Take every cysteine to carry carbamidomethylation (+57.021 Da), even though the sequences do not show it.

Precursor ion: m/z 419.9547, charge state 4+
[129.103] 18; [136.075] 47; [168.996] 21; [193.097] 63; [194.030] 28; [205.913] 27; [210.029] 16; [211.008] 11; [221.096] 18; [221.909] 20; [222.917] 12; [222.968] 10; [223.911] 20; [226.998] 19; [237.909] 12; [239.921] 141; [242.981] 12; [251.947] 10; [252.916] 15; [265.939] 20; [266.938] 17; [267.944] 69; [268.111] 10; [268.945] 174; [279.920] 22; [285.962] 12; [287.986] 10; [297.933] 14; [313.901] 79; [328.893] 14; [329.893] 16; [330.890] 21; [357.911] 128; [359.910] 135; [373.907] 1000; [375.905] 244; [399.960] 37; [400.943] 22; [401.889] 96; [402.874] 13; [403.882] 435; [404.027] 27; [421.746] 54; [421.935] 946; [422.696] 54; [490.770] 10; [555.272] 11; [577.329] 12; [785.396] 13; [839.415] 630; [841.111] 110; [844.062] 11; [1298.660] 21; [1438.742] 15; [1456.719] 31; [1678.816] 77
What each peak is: {"y7": 785.396, "y13": 1298.660, "y15 +GT": 1456.719, "b2 +GY": 221.096, "y1-H2O": 129.103, "a2": 193.097, "immonium Y": 136.075}
First choice: GYGTGAGEAKNTAHNTK
Confidence in the match: 60%
Lower-ranked matches: anything else (40%)

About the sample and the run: This sample is of Pseudomonas fluorescens origin. Pseudomonas fluorescens isolates from an apple packhouse that inhibit Listeria on solid media were profiled by whole-cell lysate proteomics to compare secretion system proteins, especially the type VI secretion system, among strains. Four strains were analysed. Experimental condition: material: cells; medium: BHI broth; time: 24 h growth; extract: whole-cell lysate, tryptic digest. The proteins underwent trypsin digestion. Spectra were acquired on TripleTOF 6600.